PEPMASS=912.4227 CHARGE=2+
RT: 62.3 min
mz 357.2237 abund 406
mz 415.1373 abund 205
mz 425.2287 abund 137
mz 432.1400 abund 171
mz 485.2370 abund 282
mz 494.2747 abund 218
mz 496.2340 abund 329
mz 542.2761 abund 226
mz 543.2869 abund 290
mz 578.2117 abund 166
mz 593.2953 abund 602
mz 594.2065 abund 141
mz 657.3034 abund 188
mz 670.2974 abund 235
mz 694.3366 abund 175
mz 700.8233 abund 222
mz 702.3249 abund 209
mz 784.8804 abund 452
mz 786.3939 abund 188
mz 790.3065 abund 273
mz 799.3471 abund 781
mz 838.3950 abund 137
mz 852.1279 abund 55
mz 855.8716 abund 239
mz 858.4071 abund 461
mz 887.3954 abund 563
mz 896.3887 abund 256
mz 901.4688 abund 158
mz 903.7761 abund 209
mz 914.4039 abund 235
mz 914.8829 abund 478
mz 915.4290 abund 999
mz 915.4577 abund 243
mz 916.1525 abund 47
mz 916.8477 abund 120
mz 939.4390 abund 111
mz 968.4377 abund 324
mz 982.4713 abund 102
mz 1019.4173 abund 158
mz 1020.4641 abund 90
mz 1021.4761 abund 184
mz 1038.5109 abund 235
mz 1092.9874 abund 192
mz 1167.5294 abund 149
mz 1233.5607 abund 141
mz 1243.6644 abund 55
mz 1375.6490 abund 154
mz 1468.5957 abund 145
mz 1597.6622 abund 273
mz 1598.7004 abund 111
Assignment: LIEGEDFYYTPEGYK
Confidence: confident, 99%
Also possible: none
Formula: C86H118N16O28 | Theoretical neutral mass: 1822.8301 Da | Error: +0.4 ppm | Bonds covered: 9 of 14 | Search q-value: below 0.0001 | Taxon: Flavobacterium johnsoniae | Measured neutral mass: 1822.831 Da
Peak annotations: 496.2340 = y4, 542.2761 = b5, 593.2953 = y5, 657.3034 = b6, 694.3366 = y6, 799.3471 = y13^2+, 855.8716 = y14^2+, 1020.4641 = y8, 1167.5294 = y9, 1468.5957 = y12, 1597.6622 = y13

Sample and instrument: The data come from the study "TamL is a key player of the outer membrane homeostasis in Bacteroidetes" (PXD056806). The sample originates from Flavobacterium johnsoniae. Experimental condition: medium: CYE medium. Protease: trypsin. The experiment used timsTOF Pro as its mass spectrometer.